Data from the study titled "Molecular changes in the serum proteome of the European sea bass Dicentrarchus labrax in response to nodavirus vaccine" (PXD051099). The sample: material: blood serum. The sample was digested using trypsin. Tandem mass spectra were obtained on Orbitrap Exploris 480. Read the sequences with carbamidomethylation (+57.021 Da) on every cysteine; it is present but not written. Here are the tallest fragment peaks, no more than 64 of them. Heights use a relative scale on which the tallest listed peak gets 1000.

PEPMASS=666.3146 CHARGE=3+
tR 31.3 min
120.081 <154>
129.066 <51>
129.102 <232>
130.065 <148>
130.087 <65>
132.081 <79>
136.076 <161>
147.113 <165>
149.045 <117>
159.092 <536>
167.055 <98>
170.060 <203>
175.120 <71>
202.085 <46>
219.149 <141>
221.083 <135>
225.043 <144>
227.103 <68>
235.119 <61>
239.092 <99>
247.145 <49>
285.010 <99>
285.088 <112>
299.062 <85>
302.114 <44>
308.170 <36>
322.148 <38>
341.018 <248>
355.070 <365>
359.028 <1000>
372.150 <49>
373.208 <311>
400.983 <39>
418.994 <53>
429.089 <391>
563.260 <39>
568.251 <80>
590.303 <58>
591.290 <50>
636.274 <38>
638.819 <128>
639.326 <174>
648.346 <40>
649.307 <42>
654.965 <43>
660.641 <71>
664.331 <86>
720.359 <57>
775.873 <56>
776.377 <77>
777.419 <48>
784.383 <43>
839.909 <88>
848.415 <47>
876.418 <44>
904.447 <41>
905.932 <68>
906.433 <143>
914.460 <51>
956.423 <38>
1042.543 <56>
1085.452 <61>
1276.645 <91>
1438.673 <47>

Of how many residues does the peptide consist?
It has 15 residues.

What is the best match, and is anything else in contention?
WDQQYPHQHIYQPEK
ID confidence: secure, 99%

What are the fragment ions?
129.10: y1-H2O+, 130.09: y1-NH3+, 136.08: immonium Y, 147.11: y1+, 159.09: immonium W, 302.11: b2+, 372.15: int. DQQ, 373.21: y3+, 590.30: y9++, 638.82: y10++, 639.33: y10++ iso1, 660.64: parent-NH3+++, 664.33: y5+, 720.36: y11++, 775.87: y12-NH3++, 776.38: y12-NH3++ iso1, 777.42: y6+, 784.38: y12++, 839.91: y13-NH3++, 848.42: y13++, 905.93: y14++, 906.43: y14++ iso1, 1042.54: y8+, 1276.65: y10+

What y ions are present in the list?
y1, y3, y5, y6, y8, y9, y10, y11, y12, y13 and y14.